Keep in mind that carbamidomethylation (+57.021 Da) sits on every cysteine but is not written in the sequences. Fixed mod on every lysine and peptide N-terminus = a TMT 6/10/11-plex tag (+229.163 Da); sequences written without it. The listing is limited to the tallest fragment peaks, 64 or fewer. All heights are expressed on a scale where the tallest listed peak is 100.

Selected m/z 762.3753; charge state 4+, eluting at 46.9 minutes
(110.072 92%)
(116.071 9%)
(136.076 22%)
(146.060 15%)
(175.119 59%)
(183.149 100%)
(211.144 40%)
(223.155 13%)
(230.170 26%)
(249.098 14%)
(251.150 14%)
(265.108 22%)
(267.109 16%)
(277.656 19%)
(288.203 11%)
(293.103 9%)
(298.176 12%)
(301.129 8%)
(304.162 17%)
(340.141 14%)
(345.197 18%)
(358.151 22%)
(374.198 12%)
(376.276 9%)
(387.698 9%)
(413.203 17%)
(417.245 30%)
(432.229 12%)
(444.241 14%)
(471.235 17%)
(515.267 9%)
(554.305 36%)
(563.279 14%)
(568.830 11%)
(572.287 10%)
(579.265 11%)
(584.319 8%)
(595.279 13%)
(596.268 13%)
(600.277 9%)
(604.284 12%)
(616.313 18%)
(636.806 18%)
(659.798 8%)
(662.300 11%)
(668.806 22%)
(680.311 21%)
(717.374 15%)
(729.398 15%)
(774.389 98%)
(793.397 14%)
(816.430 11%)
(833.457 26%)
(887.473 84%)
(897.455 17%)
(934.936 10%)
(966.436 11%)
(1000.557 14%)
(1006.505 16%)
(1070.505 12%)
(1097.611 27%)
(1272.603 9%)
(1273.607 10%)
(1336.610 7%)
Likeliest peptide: DSM[Oxidation]TISW[Trp->Kynurenin]HEPLSDGGSPILGYHIER (85%)
PTMs: oxidation on M3 and oxidation to kynurenine on W7 | Chemical formula: C130[13C]4H205N34[15N]O44S | Calculated mass: 3045.4705 Da | Share of listed intensity explained: 82% | Backbone bonds with an ion: 17 of 24 | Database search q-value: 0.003 | Organism: Mus musculus | Order not shown by the fragments: S6-W7, P10-S16
Labelled peaks: 110.072: imm(H); 136.076: imm(Y); 175.119: y1; 183.149: int. PL-28; 211.144: int. PL; 223.155: int. HI-28; 230.170: whole tag; 249.098: int. HE-18; 251.150: int. HI; 267.109: int. HE; 277.656: y4^2; 298.176: int. PLS; 301.129: int. YH; 304.162: y2; 345.197: b1; 358.151: int. GYH; 387.698: y6^2; 413.203: int. PLSD; 417.245: y3; 432.229: b2; 444.241: y7^2; 471.235: int. LGYH; 515.267: b3-64; 554.305: y4; 579.265: b3; 595.279: b8-18^2; 604.284: b8^2; 616.313: b4-64; 659.798: b9-18^2; 662.300: b4-18; 668.806: b9^2; 680.311: b4; 717.374: y5; 729.398: b5-64; 774.389: y6; 793.397: b5; 816.430: b6-64; 887.473: y7; 966.436: b16-18^2; 1000.557: y8; 1006.505: b7-64; 1070.505: b7; 1097.611: y9; 1272.603: b9-64; 1273.607: b9-64 iso1; 1336.610: b9

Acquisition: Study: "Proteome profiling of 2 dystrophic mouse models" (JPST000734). The sample analysed here came from Mus musculus. Experimental condition: strain: C57BL/6 background; material: tibialis anterior muscle; health: mixed: healthy and Duchenne muscular dystrophy models; multiplexed genotypes: wild type, mdx, mdx52 (3 mice each); fraction: IEF fraction 55. The sample was digested using trypsin. Precursors were fragmented using HCD; instrument: Q Exactive.